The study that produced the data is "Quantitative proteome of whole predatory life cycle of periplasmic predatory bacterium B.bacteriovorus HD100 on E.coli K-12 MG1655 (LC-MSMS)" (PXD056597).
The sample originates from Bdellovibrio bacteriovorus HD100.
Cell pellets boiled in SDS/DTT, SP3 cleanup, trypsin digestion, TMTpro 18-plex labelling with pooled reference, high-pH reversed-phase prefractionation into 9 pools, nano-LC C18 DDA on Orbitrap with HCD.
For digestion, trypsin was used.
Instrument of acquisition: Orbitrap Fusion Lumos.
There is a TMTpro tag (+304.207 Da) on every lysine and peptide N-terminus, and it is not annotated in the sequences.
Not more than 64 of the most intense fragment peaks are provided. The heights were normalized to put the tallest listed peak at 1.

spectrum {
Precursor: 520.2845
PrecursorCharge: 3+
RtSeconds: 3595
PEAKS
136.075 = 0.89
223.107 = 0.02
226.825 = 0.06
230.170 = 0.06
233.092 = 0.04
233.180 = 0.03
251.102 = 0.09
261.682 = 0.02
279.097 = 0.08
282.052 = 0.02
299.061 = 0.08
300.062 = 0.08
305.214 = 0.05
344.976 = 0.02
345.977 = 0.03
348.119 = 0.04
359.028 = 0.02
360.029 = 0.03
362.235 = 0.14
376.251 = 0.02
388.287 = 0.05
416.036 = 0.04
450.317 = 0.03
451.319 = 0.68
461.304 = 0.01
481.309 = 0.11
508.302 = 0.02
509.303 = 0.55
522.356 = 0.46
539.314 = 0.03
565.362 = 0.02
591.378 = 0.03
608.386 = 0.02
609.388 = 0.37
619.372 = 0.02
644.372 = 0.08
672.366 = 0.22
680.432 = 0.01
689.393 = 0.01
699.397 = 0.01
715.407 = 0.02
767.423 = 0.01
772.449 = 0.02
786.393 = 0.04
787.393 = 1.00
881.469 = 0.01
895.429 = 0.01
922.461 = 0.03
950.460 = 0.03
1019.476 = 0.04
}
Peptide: GFYDYSAK
Assignment confidence: very high, 99%
Theoretical neutral mass: 1557.8324 Da
Error: -0.5 ppm
Intensity explained: 85%
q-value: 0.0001
Protein: 3-hydroxybutyryl-CoA dehydrogenase (Bd1850, Q6MM00)
What each peak is:
136.075	immonium Y
223.107	YS-CO internal
233.092	YS-H2O internal
251.102	YS internal
261.682	y2++
279.097	YD internal
305.214	intact tag
362.235	b1
451.319	y1
481.309	a2
509.303	b2
522.356	y2
591.378	y3-H2O
609.388	y3
644.372	a3
672.366	b3
772.449	y4
787.393	b4
922.461	a5
950.460	b5
1019.476	b6-H2O